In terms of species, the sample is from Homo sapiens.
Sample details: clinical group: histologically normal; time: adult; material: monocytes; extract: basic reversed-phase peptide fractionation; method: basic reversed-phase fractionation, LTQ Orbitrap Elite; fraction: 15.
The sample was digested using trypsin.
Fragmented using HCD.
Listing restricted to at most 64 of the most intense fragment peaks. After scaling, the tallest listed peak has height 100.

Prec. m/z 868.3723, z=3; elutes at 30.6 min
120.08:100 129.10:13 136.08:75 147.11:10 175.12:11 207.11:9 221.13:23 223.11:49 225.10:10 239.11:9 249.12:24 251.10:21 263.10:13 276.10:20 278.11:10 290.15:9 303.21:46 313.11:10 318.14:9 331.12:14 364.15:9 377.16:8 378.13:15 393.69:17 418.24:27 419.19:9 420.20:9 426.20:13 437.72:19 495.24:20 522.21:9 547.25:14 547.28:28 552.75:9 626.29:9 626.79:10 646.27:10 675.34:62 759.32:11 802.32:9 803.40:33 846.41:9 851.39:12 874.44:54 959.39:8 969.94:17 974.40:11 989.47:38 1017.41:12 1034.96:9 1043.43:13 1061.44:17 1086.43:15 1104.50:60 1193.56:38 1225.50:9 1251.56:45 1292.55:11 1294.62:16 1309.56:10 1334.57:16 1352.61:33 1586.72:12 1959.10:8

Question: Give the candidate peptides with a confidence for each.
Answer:
1. (carb)-SYNQEHSQSFTFDDAQQEDRK	confident

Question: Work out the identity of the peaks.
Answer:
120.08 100 imm F
129.10 13 y1-H2O
136.08 75 imm Y
147.11 10 y1
175.12 11 none
207.11 9 none
221.13 23 int(FT-CO)
223.11 49 none
225.10 10 int(HS)
239.11 9 none
249.12 24 int(FT)
251.10 21 none
263.10 13 int(FD)
276.10 20 b2-H2O
278.11 10 int(YN)
290.15 9 none
303.21 46 y2
313.11 10 none
318.14 9 none
331.12 14 none
364.15 9 int(TFD)
377.16 8 none
378.13 15 int(FDD)
393.69 17 y6-NH3++
418.24 27 y3
419.19 9 none
420.20 9 none
426.20 13 none
437.72 19 y7++
495.24 20 y8++
522.21 9 none
547.25 14 none
547.28 28 y4
552.75 9 y9++
626.29 9 y10++
626.79 10 y10++ isotope
646.27 10 none
675.34 62 y5
759.32 11 none
802.32 9 b6
803.40 33 y6
846.41 9 none
851.39 12 none
874.44 54 y7
959.39 8 none
969.94 17 y16++
974.40 11 none
989.47 38 y8
1017.41 12 b8
1034.96 9 none
1043.43 13 none
1061.44 17 none
1086.43 15 b9-H2O
1104.50 60 y9
1193.56 38 none
1225.50 9 none
1251.56 45 y10
1292.55 11 none
1294.62 16 none
1309.56 10 none
1334.57 16 none
1352.61 33 y11
1586.72 12 y13
1959.10 8 none

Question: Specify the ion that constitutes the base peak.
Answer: That's imm F at m/z 120.08, in other words the immonium ion of phenylalanine.